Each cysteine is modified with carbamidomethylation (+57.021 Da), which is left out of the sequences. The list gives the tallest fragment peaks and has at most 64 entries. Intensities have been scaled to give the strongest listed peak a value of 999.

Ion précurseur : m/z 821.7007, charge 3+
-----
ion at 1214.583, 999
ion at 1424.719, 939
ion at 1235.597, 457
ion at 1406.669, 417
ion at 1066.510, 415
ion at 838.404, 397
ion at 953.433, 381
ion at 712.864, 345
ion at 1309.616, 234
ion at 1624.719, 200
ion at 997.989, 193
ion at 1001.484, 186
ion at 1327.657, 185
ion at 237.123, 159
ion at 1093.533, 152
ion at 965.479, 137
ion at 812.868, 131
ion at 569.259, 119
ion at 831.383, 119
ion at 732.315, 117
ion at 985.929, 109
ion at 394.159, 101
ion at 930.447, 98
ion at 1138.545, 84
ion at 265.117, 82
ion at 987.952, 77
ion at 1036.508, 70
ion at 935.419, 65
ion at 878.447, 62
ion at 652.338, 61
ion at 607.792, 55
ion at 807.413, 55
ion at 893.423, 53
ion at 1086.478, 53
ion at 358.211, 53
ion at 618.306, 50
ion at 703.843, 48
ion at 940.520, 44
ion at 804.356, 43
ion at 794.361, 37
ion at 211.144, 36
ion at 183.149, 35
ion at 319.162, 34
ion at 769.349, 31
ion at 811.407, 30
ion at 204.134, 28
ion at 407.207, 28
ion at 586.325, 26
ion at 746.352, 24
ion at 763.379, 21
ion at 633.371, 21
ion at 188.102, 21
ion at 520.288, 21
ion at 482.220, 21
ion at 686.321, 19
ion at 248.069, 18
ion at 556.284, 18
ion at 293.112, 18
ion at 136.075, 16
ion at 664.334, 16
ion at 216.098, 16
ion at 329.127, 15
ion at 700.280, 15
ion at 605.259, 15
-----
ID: TYEVSCVSMGNPHAVVYSYDGK
Conf.: confident
Also possible: -
Elemental formula: C107H159N27O36S2
Monoisotopic mass: 2462.0882 Da
Precursor mass error: -3.2 ppm
Share of listed intensity explained: 33%
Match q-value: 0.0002
Observed mass: 2462.080 Da
Fragment assignments:
-----
ion at 1214.583, 999 "?"
ion at 1424.719, 939 "?"
ion at 1235.597, 457 "y11"
ion at 1406.669, 417 "y13"
ion at 1066.510, 415 "?"
ion at 838.404, 397 "?"
ion at 953.433, 381 "?"
ion at 712.864, 345 "?"
ion at 1309.616, 234 "?"
ion at 1624.719, 200 "y15"
ion at 997.989, 193 "?"
ion at 1001.484, 186 "y9"
ion at 1327.657, 185 "?"
ion at 237.123, 159 "a2"
ion at 1093.533, 152 "?"
ion at 965.479, 137 "?"
ion at 812.868, 131 "y15++"
ion at 569.259, 119 "y5"
ion at 831.383, 119 "y7"
ion at 732.315, 117 "y6"
ion at 985.929, 109 "y18++"
ion at 394.159, 101 "b3"
ion at 930.447, 98 "y8"
ion at 1138.545, 84 "y10"
ion at 265.117, 82 "b2"
ion at 987.952, 77 "?"
ion at 1036.508, 70 "?"
ion at 935.419, 65 "?"
ion at 878.447, 62 "?"
ion at 652.338, 61 "?"
ion at 607.792, 55 "?"
ion at 807.413, 55 "?"
ion at 893.423, 53 "?"
ion at 1086.478, 53 "?"
ion at 358.211, 53 "?"
ion at 618.306, 50 "y11++"
ion at 703.843, 48 "y13++"
ion at 940.520, 44 "?"
ion at 804.356, 43 "y15-NH3++"
ion at 794.361, 37 "?"
ion at 211.144, 36 "?"
ion at 183.149, 35 "?"
ion at 319.162, 34 "y3"
ion at 769.349, 31 "y14++"
ion at 811.407, 30 "?"
ion at 204.134, 28 "y2"
ion at 407.207, 28 "?"
ion at 586.325, 26 "?"
ion at 746.352, 24 "?"
ion at 763.379, 21 "?"
ion at 633.371, 21 "?"
ion at 188.102, 21 "?"
ion at 520.288, 21 "?"
ion at 482.220, 21 "y4"
ion at 686.321, 19 "?"
ion at 248.069, 18 "?"
ion at 556.284, 18 "?"
ion at 293.112, 18 "?"
ion at 136.075, 16 "imm Y"
ion at 664.334, 16 "?"
ion at 216.098, 16 "?"
ion at 329.127, 15 "?"
ion at 700.280, 15 "?"
ion at 605.259, 15 "?"
-----

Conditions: The biological source of the sample is Polytomella sp. SAG 198.80. Experimental condition: strain: SAG 198.80; material: cells; medium: HBP medium with butyrate (1 gC/L); time: exponential growth phase. Enzyme: trypsin. Analysis was carried out on Q Exactive HF.